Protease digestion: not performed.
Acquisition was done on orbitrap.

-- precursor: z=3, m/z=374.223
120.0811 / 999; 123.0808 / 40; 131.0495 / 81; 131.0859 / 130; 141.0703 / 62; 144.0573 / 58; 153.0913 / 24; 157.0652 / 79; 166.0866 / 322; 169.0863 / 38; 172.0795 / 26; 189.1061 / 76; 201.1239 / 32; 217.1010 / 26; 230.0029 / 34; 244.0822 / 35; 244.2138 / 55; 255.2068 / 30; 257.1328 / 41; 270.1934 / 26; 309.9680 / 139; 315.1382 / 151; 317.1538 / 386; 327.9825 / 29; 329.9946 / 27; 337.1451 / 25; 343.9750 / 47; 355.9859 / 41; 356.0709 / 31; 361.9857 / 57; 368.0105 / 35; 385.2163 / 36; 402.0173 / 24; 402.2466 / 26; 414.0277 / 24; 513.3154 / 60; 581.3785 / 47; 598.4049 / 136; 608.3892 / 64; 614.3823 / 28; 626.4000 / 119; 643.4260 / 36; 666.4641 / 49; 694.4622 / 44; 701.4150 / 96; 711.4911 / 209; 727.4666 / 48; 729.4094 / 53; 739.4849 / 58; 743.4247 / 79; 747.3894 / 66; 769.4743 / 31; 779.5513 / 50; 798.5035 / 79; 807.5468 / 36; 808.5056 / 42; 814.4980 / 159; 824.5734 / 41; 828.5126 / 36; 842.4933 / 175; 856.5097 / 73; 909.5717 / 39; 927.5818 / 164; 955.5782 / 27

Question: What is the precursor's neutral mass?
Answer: It comes to 1119.647 Da, via (m/z − 1.00728) × 3.

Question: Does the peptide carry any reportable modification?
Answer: Modifications to report: none.

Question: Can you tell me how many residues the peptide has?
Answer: Its length is 9 residues.

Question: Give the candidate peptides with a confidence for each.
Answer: VERKLLCLF
P(correct): 0.99

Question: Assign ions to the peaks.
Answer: imm. F (120.08) | y1 (166.09) | a6 (711.49) | b7 (842.49) | a8 (927.58) | a7 (814.50) | a5 (598.40) | b5 (626.40) | b5-18 (608.39) | b4 (513.32) | b6 (739.48) | b3 (385.22) | a2 (201.12) | b8 (955.58)

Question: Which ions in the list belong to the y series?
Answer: y1.

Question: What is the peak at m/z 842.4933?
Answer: The ion at m/z 842.4933 is b7, corresponding to the first 7 residues (VERKLLC), charge 1+.

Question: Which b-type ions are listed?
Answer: b3, b4, b5, b6, b7 and b8.

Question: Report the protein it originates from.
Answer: Junctional adhesion molecule A (F11R, Q9Y624), residues 7 to 15.